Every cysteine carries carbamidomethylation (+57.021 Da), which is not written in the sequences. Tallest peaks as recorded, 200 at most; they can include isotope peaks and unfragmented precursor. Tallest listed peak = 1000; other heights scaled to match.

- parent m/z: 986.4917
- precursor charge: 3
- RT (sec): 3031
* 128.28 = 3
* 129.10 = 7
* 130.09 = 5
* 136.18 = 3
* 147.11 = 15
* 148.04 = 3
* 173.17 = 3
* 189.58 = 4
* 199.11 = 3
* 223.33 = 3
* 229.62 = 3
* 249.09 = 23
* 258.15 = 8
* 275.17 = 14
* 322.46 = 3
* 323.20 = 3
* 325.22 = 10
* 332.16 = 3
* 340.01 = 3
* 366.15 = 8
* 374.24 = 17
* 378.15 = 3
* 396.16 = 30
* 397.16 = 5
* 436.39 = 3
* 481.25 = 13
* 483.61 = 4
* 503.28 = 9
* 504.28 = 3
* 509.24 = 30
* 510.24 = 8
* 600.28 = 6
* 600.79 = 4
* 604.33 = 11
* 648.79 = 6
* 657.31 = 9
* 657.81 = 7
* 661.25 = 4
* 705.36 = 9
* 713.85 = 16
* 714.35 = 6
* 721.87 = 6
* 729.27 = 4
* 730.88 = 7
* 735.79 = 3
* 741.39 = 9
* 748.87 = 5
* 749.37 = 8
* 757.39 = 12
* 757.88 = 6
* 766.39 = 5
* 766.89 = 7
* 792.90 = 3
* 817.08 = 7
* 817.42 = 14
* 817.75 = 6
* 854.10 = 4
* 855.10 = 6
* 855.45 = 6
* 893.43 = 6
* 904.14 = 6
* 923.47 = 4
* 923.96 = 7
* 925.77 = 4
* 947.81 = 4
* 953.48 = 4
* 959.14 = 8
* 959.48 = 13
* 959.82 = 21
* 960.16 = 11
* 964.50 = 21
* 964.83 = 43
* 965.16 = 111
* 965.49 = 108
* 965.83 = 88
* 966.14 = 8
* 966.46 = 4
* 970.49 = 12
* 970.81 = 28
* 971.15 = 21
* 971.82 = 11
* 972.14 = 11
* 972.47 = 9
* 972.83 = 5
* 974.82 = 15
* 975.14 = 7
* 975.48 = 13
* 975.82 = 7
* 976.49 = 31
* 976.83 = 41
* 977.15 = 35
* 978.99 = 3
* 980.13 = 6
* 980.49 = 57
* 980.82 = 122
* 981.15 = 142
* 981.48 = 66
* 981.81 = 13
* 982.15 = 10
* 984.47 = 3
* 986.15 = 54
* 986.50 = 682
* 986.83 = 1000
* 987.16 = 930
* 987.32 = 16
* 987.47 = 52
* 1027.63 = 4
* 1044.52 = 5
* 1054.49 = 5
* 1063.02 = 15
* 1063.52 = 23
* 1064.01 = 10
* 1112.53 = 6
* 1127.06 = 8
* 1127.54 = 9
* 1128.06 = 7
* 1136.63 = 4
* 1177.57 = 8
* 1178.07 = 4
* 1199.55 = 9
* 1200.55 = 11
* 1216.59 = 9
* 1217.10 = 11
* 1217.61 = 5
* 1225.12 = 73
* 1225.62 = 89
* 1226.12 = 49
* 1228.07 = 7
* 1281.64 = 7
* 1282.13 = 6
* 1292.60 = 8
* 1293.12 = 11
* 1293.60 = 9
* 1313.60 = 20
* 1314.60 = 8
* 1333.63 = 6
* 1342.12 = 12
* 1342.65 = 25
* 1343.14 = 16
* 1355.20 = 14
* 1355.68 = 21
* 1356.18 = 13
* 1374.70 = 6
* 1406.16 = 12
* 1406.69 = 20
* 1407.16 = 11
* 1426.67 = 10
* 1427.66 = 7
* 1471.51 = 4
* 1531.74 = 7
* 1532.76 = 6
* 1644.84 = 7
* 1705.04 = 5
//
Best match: TM[Oxidation]FLPVKPLESNSALNSQNEHTEVQK (very high)
Formula: C127H205N35O44S; Monoisotopic mass: 2956.4600 Da; Mass error: -2.3 ppm; Backbone bonds with an ion: 20 of 25; Protein: Pre-mRNA-splicing factor cwf28 (cwf28, O43031); Residues: 248-273
Annotated peaks: y1 = 147.11, y2 = 275.17, y3 = 374.24, y4 = 503.28, y5 = 604.33, y6 = 741.39, y8 = 984.47, y9 = 1112.53, y10 = 1199.55, y10 2+ = 600.28, y11 = 1313.60, y11 2+ = 657.31, y12 = 1426.67, y12 2+ = 713.85, y13 2+ = 749.37, y14 2+ = 792.90, y16 2+ = 893.43, y19 2+ = 1063.02, y20 2+ = 1127.06, y22 2+ = 1225.12, y23 2+ = 1281.64, y24 2+ = 1355.20, b2 = 249.09, b3 = 396.16, b4 = 509.24, b6 = 705.36, b13 2+ = 730.88, b14 2+ = 766.39, b15 = 1644.84, b17 2+ = 923.47, b19 2+ = 1044.52, b21 2+ = 1177.57, b22 2+ = 1228.07, b23 2+ = 1292.60, b25 2+ = 1406.16, y1-H2O = 129.10, y1-NH3 = 130.09, y2-NH3 = 258.15, y8-H2O = 966.46, y11-NH3 2+ = 648.79, y19-NH3 2+ = 1054.49, y22-NH3 2+ = 1216.59, b3-H2O = 378.15, b12-H2O = 1355.68, b13-H2O 2+ = 721.87, b14-H2O 2+ = 757.39, b18-NH3 2+ = 978.99, b24-NH3 2+ = 1333.63, a4 = 481.25, prec-CH4SO 3+ = 965.16, prec-H2O 3+ = 980.49, prec-NH3 3+ = 980.82, prec 3+ = 986.50, int(PVK) = 325.22, b3 13C = 397.16, b4 13C = 510.24, y10 2+ 13C = 600.79, y11 2+ 13C = 657.81, y12 2+ 13C = 714.35, b14-H2O 2+ 13C = 757.88, b14 2+ 13C = 766.89, prec-CH4SO 3+ 13C = 965.49, prec-CH4SO 3+ 13C2 = 965.83, prec-NH3 3+ 13C = 981.15, prec 3+ 13C = 986.83, prec 3+ 13C2 = 987.16, y19 2+ 13C = 1063.52, b21 2+ 13C = 1178.07, y10 13C = 1200.55, y22-NH3 2+ 13C = 1217.10, y22-NH3 2+ 13C2 = 1217.61, y22 2+ 13C = 1225.62, y22 2+ 13C2 = 1226.12, b23 2+ 13C = 1293.12, y11 13C = 1314.60

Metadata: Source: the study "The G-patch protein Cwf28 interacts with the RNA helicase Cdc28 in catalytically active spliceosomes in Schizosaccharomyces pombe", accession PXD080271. Taxon: Schizosaccharomyces pombe. The sample: strain: h- cwf28-TAP::KanMX4; genotype: Cwf28 C-terminally TAP-tagged; material: tandem affinity purification eluate from cells; treatment: bait: Cwf28-TAP; medium: YE + 5S, 32 °C; extract: tandem affinity purification, tryptic digest. The proteins were cleaved with trypsin. The fragmentation method was HCD, and the measurements were made on LTQ Orbitrap Elite.